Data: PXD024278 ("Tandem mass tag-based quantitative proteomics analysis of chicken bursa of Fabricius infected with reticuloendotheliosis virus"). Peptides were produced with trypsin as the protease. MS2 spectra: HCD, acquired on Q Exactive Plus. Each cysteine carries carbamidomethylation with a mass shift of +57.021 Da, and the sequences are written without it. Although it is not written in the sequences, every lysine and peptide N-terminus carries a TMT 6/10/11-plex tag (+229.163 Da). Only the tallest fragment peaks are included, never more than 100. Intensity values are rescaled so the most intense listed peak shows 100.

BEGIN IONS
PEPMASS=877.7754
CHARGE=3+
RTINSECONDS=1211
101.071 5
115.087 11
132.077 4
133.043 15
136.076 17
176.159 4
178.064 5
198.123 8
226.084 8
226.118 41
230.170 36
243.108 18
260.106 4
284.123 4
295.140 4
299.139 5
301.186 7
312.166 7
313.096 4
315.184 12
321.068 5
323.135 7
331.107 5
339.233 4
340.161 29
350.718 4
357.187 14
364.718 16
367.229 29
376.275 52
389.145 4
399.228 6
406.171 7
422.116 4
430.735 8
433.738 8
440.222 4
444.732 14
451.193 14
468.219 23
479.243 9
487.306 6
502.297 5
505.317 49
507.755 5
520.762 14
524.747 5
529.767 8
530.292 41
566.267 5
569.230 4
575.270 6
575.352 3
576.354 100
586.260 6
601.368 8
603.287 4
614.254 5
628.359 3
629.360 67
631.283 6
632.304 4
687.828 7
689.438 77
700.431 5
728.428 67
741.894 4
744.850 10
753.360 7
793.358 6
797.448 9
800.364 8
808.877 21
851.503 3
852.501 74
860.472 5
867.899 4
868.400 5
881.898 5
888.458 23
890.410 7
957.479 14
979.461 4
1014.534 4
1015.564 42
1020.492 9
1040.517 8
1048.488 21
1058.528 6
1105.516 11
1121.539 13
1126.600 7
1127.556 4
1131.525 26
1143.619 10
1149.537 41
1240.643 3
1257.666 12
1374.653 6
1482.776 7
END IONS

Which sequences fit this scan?
HYVVCCTPQNQYYLAEK
How sure: almost certain

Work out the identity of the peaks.
101.071	imm. Q
133.043	imm. C(cam)
136.076	imm. Y
198.123	internal PQ-CO
226.118	internal PQ
230.170	whole tag
243.108	internal QN
260.106	internal VC
315.184	b3++
321.068	internal CC
339.233	a1+
340.161	internal PQN
364.718	b4++
367.229	b1+
376.275	y1+
406.171	internal NQY
422.116	internal CCT
444.732	b5++
468.219	internal PQNQ
487.306	y2-H2O+
502.297	a2+
505.317	y2+
524.747	b6++
530.292	b2+
566.267	b7-H2O++
575.270	b7++
576.354	y3+
601.368	a3+
629.360	b3+
631.283	internal PQNQY
687.828	b9++
689.438	y4+
700.431	a4+
728.428	b4+
741.894	y10++
744.850	b10++
800.364	b11-NH3++
808.877	b11++
852.501	y5+
881.898	b12-NH3++
888.458	b5+
890.410	b12++
1015.564	y6+
1020.492	a6+
1048.488	b6+
1121.539	a7+
1126.600	y7-NH3+
1131.525	b7-H2O+
1143.619	y7+
1149.537	b7+
1240.643	y8-NH3+
1257.666	y8+
1374.653	b9+
1482.776	y10+

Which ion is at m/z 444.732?
m/z 444.732 is assigned as b5++, that is, the first 5 residues (HYVVC), charge 2+.

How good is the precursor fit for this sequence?
Calculated m/z 877.7748 implies an error of +0.6 ppm.

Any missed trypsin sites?
Missed cleavages: none.

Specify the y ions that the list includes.
y1, y2, y3, y4, y5, y6, y7, y8 and y10.